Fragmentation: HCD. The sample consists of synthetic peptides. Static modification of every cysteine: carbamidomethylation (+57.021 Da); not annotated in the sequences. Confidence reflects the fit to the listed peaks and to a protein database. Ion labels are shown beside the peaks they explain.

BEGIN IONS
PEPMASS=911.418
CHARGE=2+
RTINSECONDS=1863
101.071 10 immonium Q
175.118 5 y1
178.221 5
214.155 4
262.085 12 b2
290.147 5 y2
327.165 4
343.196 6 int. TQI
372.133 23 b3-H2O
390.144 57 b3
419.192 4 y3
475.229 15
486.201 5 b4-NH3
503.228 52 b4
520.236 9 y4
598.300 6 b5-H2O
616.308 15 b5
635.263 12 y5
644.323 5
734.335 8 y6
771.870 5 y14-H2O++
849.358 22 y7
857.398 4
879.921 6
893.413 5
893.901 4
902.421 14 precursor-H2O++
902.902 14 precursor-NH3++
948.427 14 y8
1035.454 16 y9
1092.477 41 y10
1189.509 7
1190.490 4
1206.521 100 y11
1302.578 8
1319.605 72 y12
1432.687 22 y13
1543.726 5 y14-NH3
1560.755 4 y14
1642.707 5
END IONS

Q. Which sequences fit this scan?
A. CTQIINGSVDVDTEDR
Confidence: 99%
Close rivals: -

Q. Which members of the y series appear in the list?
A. y1, y2, y3, y4, y5, y6, y7, y8, y9, y10, y11, y12, y13 and y14.

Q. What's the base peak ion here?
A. m/z 1206.521, ion y11, the last 11 residues (NGSVDVDTEDR), charge 1+.

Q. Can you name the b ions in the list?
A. b2, b3, b4 and b5.